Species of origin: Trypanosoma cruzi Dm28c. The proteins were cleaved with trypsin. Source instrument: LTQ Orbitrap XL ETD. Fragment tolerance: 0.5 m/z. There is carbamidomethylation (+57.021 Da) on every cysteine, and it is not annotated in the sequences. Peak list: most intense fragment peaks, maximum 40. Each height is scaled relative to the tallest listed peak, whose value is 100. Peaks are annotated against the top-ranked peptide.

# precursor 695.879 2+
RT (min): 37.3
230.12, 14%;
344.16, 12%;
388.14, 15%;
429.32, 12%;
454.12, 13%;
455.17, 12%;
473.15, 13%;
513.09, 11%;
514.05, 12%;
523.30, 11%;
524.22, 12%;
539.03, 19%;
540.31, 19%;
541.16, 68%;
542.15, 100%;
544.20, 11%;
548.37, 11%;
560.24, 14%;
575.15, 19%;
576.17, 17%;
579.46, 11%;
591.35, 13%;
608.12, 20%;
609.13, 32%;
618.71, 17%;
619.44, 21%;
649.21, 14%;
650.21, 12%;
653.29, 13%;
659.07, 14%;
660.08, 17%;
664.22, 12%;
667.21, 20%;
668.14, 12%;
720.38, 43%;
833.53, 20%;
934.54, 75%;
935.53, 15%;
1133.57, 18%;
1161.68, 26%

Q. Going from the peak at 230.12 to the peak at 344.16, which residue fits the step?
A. The interval measures 114.04 and matches asparagine (N), residue mass 114.04.

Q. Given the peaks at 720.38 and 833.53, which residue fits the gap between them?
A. They sit 113.15 apart, and that matches leucine or isoleucine (L/I) (residue mass 113.08).

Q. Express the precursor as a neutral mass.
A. Using (m/z − 1.00728) × 2, the mass is 1389.743 Da.

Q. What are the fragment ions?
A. 548.37: y_6; 619.44: y_7 +A; 720.38: y_8 +T; 833.53: y_9 +I; 934.54: y_10 +T; 1161.68: y_12 +NI; 230.12: b_2 +TQ; 344.16: b_3 +N; 540.31: b_5-18; 541.16: b_5-17; 653.29: b_6-18; 429.32: a_4; 935.53: y_10 isotope

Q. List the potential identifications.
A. TQNITITASGGLSK 0.99

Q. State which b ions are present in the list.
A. b2 and b3.